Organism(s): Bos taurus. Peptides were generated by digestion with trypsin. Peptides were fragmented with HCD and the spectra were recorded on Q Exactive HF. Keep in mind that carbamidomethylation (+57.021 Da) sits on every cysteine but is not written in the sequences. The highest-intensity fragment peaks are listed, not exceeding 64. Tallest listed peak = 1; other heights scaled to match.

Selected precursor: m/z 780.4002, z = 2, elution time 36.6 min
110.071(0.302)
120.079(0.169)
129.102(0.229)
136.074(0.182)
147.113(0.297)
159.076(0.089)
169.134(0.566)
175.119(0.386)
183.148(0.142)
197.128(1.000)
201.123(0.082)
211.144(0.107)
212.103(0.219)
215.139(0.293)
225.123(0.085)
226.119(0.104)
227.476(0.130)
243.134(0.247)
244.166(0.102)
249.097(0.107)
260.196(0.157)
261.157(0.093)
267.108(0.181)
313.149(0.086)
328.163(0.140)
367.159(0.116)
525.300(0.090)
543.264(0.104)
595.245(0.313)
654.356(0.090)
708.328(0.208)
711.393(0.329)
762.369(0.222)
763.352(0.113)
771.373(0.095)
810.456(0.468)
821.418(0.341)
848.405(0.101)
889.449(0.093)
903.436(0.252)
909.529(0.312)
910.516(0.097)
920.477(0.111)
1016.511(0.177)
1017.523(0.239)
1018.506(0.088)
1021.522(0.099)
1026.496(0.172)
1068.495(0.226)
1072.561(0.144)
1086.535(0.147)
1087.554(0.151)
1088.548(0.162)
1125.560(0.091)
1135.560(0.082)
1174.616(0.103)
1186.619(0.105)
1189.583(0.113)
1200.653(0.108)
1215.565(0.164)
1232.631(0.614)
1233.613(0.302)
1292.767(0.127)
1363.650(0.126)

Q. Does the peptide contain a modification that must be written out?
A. No reportable modification.

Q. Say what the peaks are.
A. 129.102: y1-H2O, 147.113: y1, 169.134: a2, 197.128: b2, 313.149: internal PNT, 328.163: b3, 525.300: internal PNTVL, 595.245: y6, 708.328: y7, 771.373: parent-H2O++, 821.418: y8, 903.436: y9-NH3, 920.477: y9, 1021.522: y10, 1135.560: y11, 1232.631: y12, 1363.650: y13

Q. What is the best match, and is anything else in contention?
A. PVMPNTVLIGGSSCK
Chance of being right: 0.99
Not ruled out: none in contention

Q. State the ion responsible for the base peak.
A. The annotation at m/z 197.128 is b2, which stands for the first 2 residues (PV), charge 1+.

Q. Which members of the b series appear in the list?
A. b2 and b3.

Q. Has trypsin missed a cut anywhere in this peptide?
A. No site was missed.